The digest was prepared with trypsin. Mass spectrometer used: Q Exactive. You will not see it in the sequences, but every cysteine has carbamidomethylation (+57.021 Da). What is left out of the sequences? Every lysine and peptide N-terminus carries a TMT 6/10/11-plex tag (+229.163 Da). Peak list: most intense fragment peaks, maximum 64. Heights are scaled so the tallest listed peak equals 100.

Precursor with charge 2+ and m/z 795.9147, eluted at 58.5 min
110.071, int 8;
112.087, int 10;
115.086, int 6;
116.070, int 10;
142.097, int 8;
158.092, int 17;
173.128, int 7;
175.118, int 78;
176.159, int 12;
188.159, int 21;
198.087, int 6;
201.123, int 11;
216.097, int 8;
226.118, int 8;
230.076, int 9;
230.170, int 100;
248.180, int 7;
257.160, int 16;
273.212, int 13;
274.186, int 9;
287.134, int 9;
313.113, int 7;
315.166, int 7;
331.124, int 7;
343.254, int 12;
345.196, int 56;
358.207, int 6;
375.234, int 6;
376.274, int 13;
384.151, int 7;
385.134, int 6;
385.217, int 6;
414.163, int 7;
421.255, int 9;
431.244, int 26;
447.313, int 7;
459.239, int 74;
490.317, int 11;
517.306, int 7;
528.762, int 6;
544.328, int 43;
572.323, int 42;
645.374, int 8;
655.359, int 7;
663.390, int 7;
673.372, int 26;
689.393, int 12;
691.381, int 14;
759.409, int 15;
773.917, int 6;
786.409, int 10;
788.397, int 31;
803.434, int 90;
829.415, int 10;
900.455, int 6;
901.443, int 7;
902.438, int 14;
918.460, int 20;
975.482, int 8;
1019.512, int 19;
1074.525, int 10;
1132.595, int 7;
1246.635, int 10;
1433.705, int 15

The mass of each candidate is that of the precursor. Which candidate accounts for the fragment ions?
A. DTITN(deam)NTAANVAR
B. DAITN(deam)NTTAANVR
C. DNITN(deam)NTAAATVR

Option C.

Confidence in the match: very high
Peak annotations:
y1 175.12
y2 274.19
y3 375.23
y5 517.31
y7 689.39
y8 803.43
y9 918.46
y10 1019.51
y11 1132.60
y12 1246.64
b1 345.20
b2 459.24
b3 572.32
b4 673.37
b5 788.40
b6 902.44
b8 1074.53
y1-NH3 158.09
y2-NH3 257.16
y3-NH3 358.21
y8-NH3 786.41
y9-H2O 900.46
y9-NH3 901.44
b4-H2O 655.36
a2 431.24
a3 544.33
a4 645.37
int(TV-CO) 173.13
int(NT-H2O) 198.09
int(TV) 201.12
int(NT) 216.10
int(N(deam)N) 230.08
int(NTA) 287.13
int(TN(deam)N-H2O) 313.11
int(TAAA) 315.17
int(TN(deam)N) 331.12
immonium R-NH3 112.09
cleaved tag 230.17